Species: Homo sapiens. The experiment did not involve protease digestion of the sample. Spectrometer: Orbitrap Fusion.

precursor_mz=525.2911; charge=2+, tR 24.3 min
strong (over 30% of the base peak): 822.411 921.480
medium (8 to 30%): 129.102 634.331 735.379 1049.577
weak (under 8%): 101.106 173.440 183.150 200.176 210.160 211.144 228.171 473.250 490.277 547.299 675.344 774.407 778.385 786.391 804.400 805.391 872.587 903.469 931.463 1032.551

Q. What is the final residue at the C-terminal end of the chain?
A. It is phenylalanine (F).

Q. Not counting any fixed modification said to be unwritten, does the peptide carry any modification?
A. The answer is no.

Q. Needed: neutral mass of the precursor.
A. 1048.568 Da [(m/z − 1.00728) × 2].

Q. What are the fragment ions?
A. y4 (490.28), y5 (547.30), y6 (634.33), y7 (735.38), y8 (822.41), y9 (921.48), b2 (228.17), y4-NH3 (473.25), y8-H2O (804.40), y8-NH3 (805.39), y9-H2O (903.47), b2-H2O (210.16), b2-NH3 (211.14), a1 (101.11), a2 (200.18), p (1049.58)

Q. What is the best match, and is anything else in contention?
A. KVSTSGPRAF
Est. probability: 0.99